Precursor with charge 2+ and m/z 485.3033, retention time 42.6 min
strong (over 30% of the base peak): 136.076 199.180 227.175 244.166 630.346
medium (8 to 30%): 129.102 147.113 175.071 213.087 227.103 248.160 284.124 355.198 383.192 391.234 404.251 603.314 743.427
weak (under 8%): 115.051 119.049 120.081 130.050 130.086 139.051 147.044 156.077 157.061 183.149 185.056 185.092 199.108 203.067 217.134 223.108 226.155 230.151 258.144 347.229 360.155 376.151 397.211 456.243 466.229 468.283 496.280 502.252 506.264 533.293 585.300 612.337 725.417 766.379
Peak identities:
| m/z | ion |
|---|---|
| 129.10 | y1-H2O |
| 130.09 | y1-NH3 |
| 147.11 | y1 |
| 199.18 | a2 |
| 227.18 | b2 |
| 230.15 | y2-H2O |
| 248.16 | y2 |
| 258.14 | y5-H2O^2+ |
| 284.12 | PEG internal |
| 347.23 | y3 |
| 383.19 | PEGV internal |
| 397.21 | IPEG internal |
| 404.25 | y4 |
| 533.29 | y5 |
| 612.34 | y6-H2O |
| 630.35 | y6 |
| 725.42 | y7-H2O |
| 743.43 | y7 |
Putative peptide: IIIPEGVTK
Confidence: 99%
Modifications: none | Formula: C45H80N10O13 | Monoisotopic mass: 968.5906 Da | Precursor error: +1.5 ppm | Share of listed intensity explained: 49% | Bonds covered: 7 of 8 | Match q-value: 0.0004 | Precursor neutral mass: 968.592 Da | Order taken from the database: none
Looks chimeric with: DSYPDFPK, charge 2, m/z 484.72; its peaks: b2 203.07, y2 244.17, y3 391.23, y4 506.26, y5 603.31, y6 766.38

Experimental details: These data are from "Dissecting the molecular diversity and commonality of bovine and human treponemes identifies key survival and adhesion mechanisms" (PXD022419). The sample: material: cell pellet. Digestion of the proteins employed trypsin. Tandem mass spectra were obtained on Q Exactive.